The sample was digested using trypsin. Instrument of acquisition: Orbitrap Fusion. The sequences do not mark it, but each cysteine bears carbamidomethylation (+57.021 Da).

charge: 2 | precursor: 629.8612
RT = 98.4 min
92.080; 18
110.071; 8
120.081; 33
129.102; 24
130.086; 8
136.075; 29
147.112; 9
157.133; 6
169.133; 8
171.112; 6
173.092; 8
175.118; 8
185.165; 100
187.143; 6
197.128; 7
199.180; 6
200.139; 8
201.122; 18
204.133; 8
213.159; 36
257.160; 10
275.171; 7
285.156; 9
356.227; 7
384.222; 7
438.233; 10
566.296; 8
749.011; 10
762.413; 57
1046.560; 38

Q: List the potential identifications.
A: VIGGGLPVGAYAGK
ID confidence: confident, 99%
Next best: none

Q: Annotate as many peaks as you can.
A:
129.102 → y1-H2O
130.086 → y1-NH3
136.075 → imm Y
147.112 → y1
169.133 → PV-CO internal
171.112 → IG internal
185.165 → a2
197.128 → PV internal
204.133 → y2
213.159 → b2
257.160 → y3-H2O
275.171 → y3
285.156 → IGGG internal
356.227 → a5
384.222 → b5
438.233 → y4
566.296 → y6
762.413 → y8
1046.560 → y12

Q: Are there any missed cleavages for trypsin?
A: Zero.

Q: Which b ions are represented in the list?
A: b2 and b5.

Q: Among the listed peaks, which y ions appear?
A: y1, y2, y3, y4, y6, y8 and y12.